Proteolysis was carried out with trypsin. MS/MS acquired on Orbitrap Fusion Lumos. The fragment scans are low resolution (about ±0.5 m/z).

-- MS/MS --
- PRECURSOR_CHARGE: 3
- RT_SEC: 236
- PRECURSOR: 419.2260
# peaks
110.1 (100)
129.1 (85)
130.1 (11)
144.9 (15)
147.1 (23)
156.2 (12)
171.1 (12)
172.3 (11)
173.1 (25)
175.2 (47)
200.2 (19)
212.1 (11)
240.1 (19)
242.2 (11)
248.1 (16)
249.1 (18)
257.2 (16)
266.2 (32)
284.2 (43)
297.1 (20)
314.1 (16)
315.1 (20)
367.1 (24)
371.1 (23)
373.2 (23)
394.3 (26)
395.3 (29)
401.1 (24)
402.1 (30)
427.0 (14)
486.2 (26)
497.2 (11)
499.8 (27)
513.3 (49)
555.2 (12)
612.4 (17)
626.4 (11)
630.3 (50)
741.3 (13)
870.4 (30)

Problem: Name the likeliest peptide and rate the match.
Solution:
1. GSLKEDLTQHK | 0.99

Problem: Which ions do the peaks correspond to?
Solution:
ion	m/z
y1 +K	147.1
y2 +H	284.2
y4 +TQ	513.3
y4²⁺	257.2
y5 +L	626.4
y5²⁺	314.1
y6 +D	741.3
y7 +E	870.4
y8²⁺ +K	499.8
b2 +GS	144.9
b6	630.3
b10²⁺	555.2
y1-H2O	129.1
y2-H2O	266.2
y3-H2O	394.3
b3-H2O	240.1
imm H	110.1

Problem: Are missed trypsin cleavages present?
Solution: Uncut after K4; total 1.

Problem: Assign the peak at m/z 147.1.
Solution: The ion at m/z 147.1 is y1, corresponding to the last residue (K), charge 1+.

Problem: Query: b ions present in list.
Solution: b2, b6 and b10.

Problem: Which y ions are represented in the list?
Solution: y1, y2, y4, y5, y6, y7 and y8.